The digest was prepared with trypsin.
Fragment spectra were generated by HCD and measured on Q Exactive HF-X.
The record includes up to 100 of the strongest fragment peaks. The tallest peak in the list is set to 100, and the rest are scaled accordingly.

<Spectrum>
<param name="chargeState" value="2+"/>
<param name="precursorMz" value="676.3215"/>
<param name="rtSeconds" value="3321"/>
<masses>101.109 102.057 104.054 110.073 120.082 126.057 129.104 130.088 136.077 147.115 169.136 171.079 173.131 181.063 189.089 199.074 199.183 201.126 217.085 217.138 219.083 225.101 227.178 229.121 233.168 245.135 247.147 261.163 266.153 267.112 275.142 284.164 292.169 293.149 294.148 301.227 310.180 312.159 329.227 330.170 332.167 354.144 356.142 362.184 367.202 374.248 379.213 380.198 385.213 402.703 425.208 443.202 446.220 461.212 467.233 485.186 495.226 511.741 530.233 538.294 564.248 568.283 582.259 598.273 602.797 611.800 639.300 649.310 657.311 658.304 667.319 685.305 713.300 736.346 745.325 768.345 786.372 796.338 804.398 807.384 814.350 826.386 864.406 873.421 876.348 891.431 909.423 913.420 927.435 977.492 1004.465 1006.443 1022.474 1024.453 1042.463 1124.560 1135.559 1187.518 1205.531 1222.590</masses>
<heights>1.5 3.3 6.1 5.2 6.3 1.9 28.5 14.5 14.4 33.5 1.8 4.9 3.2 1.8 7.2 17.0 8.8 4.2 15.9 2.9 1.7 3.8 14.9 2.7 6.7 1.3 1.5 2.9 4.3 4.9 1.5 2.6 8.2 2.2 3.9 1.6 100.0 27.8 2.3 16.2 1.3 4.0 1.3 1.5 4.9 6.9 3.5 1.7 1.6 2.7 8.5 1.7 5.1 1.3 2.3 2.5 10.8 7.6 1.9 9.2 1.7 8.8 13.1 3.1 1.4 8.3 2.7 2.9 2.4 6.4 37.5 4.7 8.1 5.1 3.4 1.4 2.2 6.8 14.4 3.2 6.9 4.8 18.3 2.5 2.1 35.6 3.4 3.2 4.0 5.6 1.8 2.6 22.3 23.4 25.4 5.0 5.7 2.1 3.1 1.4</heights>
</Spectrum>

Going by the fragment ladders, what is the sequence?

Converting the precursor at m/z 676.3215 (2+) to neutral mass gives 1350.628 Da.

From a start of water plus a proton (19.018), the y ions read from the C-terminal end:
y1 147.115: +128.097 = K
y2 310.180: +163.065 = Y
y3 425.208: +115.028 = D
y4 538.294: +113.086 = L/I
y6 804.398: +266.104 = a gap, perhaps E + H
y7 891.431: +87.033 = S
y8 1022.474: +131.043 = M
y9 1135.559: +113.085 = L/I
y10 1222.590: +87.031 = S
MH+ exceeds the last y ion by 129.05, corresponding to E

The b series goes from the N-terminus, and its starting value is a proton (1.007):
b2 217.085: +216.078 = a gap, perhaps C + L/I, or D + T, or E + S
b3 330.170: +113.085 = L/I
b4 461.212: +131.042 = M
b6 685.305: +224.093 = a gap, perhaps H + S
b7 814.350: +129.045 = E
b8 927.435: +113.085 = L/I
b9 1042.463: +115.028 = D
b10 1205.531: +163.068 = Y
Delta mass, final b ion to full peptide (MH+ minus water): 128.09 = K

The complement of y 804.398 lies 137.06 from b 685.305: H

The peptide that matches is ESLMSHELDYK, with a calculated mass of 1350.613 Da. The masses do not tell L from I, so that choice is not read from the ladders.

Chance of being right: 0.99
Labelled peaks:
mz,ion
147.115,y1
310.180,y2
425.208,y3
538.294,y4
804.398,y6
402.703,y6^2+
891.431,y7
446.220,y7^2+
1022.474,y8
511.741,y8^2+
1135.559,y9
568.283,y9^2+
1222.590,y10
611.800,y10^2+
217.085,b2
330.170,b3
461.212,b4
685.305,b6
814.350,b7
927.435,b8
1042.463,b9
1205.531,b10
129.104,y1-H2O
130.088,y1-NH3
292.169,y2-H2O
873.421,y7-H2O
1004.465,y8-H2O
602.797,y10-H2O^2+
199.074,b2-H2O
312.159,b3-H2O
443.202,b4-H2O
530.233,b5-H2O
796.338,b7-H2O
909.423,b8-H2O
1024.453,b9-H2O
1187.518,b10-H2O
102.057,a1
189.089,a2
657.311,a6
667.319,precursor-H2O^2+
173.131,internal-SL-CO
201.126,internal-SL
217.138,internal-LM-CO
219.083,internal-MS
225.101,internal-SH
229.121,internal-LD
245.135,internal-LM
267.112,internal-HE
332.167,internal-SLM
354.144,internal-SHE
356.142,internal-MSH
362.184,internal-HEL-H2O
380.198,internal-HEL
467.233,internal-SHEL
485.186,internal-MSHE
495.226,internal-HELD
101.109,imm K
104.054,imm M
110.073,imm H
136.077,imm Y